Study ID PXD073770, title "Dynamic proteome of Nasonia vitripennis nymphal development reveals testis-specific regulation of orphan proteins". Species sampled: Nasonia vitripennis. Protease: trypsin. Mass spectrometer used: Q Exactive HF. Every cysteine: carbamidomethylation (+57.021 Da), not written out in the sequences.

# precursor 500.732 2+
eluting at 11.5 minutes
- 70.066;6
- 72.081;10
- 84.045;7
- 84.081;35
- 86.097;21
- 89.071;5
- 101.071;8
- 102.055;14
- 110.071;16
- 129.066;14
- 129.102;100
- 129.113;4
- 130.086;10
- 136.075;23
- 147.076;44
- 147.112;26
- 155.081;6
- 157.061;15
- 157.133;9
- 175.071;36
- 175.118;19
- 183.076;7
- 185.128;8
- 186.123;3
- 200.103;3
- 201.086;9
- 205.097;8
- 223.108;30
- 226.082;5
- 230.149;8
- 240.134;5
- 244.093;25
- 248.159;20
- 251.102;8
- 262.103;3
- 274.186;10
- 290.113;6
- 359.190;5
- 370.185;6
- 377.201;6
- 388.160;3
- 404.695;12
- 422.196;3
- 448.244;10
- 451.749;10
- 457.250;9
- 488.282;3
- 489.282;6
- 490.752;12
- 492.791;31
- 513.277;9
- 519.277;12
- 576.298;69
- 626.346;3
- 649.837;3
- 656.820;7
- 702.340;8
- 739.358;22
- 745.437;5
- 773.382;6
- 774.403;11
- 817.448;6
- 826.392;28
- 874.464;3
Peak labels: 147.112 y1, 248.159 y2, 377.201 y3, 448.244 y4, 519.277 y5, 576.298 y6, 739.358 y7, 370.185 y7^2+, 826.392 y8, 175.071 b2, 262.103 b3, 129.102 y1-H2O, 130.086 y1-NH3, 230.149 y2-H2O, 359.190 y3-H2O, 404.695 y8-H2O^2+, 157.061 b2-H2O, 244.093 b3-H2O, 147.076 a2, 101.071 int GA-CO, 129.066 int GA, 183.076 int AE-H2O, 200.103 int GAA, 201.086 int AE, 223.108 int SY-CO, 251.102 int SY, 84.045 imm(E-H2O), 84.081 imm(K-NH3), 102.055 imm(E), 136.075 imm(Y)
Best candidate: SSSYGAAETK
Match probability: 99%
PTMs: none; Molecular formula: C41H65N11O18; Calculated mass: 999.4509 Da; Share of listed intensity explained: 69%; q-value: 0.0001; Protein match: Phospholipid/glycerol acyltransferase domain-containing protein (100123561, A0A7M7HBF2); Residues: 375-384; Precursor neutral mass: 999.449 Da; Residues whose order the peaks leave open: none